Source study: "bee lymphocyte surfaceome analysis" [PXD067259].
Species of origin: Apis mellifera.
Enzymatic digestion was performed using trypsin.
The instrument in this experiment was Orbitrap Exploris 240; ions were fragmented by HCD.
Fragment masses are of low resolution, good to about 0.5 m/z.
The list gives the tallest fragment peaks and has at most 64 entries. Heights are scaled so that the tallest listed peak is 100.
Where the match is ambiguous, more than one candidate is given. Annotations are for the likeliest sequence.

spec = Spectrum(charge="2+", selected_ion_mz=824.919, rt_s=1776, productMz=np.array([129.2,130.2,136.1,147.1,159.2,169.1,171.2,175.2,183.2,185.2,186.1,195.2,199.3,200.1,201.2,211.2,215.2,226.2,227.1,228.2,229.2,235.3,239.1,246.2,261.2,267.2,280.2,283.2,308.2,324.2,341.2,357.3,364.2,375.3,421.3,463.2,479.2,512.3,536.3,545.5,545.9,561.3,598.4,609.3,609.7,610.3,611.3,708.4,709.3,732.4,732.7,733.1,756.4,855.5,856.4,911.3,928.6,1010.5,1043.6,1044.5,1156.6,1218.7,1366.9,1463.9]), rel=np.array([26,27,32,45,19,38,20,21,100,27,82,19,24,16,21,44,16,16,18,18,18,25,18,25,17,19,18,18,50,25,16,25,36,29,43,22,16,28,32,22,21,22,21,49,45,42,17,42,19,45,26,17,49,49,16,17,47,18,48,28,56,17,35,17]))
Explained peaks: 147.1 (y1 +K) | 246.2 (y2 +V) | 375.3 (y3 +E) | 512.3 (y4 +H) | 609.3 (y5 +P) | 756.4 (y6 +F) | 928.6 (y8 +GD) | 1043.6 (y9 +D) | 1156.6 (y10 +I) | 1366.9 (y12 +PI) | 1463.9 (y13 +P) | 732.4 (y13^2) | 186.1 (b2 +GQ) | 283.2 (b3 +P) | 129.2 (y1-18) | 130.2 (y1-17) | 229.2 (y2-17) | 357.3 (y3-18) | 169.1 (b2-17) | 1044.5 (y9 M+1)
Sequence: GQPPIIDGDFPHEVK
Estimated probability: 99%
Backbone bonds with an ion: 11 of 14
Source protein: Nuclear migration protein nudC (LOC408304, A0A7M7TEQ7)
Residues: 217-231
Observed mass: 1647.823 Da
Order taken from the database: G1-Q2, P4-I5, G8-D9